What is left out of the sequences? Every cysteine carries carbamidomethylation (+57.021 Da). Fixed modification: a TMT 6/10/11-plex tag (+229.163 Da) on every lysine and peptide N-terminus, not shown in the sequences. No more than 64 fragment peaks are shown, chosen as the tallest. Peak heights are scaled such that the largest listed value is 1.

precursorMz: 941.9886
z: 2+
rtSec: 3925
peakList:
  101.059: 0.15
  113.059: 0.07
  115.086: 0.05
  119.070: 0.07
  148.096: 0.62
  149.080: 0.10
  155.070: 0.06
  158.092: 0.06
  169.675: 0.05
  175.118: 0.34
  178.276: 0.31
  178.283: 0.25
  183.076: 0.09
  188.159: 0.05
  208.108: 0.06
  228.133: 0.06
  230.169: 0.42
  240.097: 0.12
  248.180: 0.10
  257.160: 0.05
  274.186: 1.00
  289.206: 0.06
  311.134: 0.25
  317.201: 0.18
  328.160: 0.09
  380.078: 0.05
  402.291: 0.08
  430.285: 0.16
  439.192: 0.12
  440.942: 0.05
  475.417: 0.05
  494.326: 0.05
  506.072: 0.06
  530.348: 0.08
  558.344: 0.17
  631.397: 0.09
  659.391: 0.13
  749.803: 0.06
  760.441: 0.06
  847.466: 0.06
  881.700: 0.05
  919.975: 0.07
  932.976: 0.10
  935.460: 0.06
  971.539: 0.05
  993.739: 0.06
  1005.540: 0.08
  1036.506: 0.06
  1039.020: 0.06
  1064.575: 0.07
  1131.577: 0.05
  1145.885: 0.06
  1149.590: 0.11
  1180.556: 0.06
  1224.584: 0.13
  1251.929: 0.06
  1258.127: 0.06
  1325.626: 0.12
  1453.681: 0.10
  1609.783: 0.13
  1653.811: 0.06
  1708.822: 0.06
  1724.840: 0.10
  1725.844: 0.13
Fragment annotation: 274.186 [y2] | 230.169 [whole tag] | 175.118 [y1] | 317.201 [b1] | 558.344 [b3] | 430.285 [b2] | 1224.584 [y12] | 1609.783 [b14] | 659.391 [b4] | 1325.626 [y13] | 1149.590 [b10] | 932.976 [precursor-H2O^2+] | 1453.681 [y14] | 631.397 [a4] | 402.291 [a2] | 530.348 [a3] | 1005.540 [b8] | 760.441 [b5] | 935.460 [y9] | 289.206 [a1] | 1036.506 [y10] | 847.466 [b6] | 158.092 [y1-NH3] | 1131.577 [b10-H2O] | 257.160 [y2-NH3]
Proposed sequence: SLQTTSTGSGPFTDVR
ID confidence: 99%
Modified residues: only the fixed ones
Formula: C77[13C]4H132N21[15N]O29
Monoisotopic mass: 1881.9635 Da
Precursor mass error: -0.5 ppm
Matched intensity: 50%
Bond coverage: 11 of 15
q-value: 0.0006

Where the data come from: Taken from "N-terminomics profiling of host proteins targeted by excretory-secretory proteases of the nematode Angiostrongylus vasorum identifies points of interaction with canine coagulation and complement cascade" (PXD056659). The study covers Canis lupus familiaris and Angiostrongylus vasorum. ProteoMiner enrichment, reduction/alkylation, TMT10plex N-terminal labelling, pooling, trypsin digestion, HPG-ALD polymer negative selection (TAILS), C18 cleanup; nanoLC C18 Orbitrap Fusion Lumos DDA, HCD, positive mode. Conditions of this sample: material: serum; health: healthy; tmt channels: Angiostrongylus vasorum ESP-treated and PBS control, 5 dogs each; extract: post-polymer N-terminal peptides (TAILS). Cleaved with trypsin. Instrument: Orbitrap Fusion Lumos; fragmentation: HCD.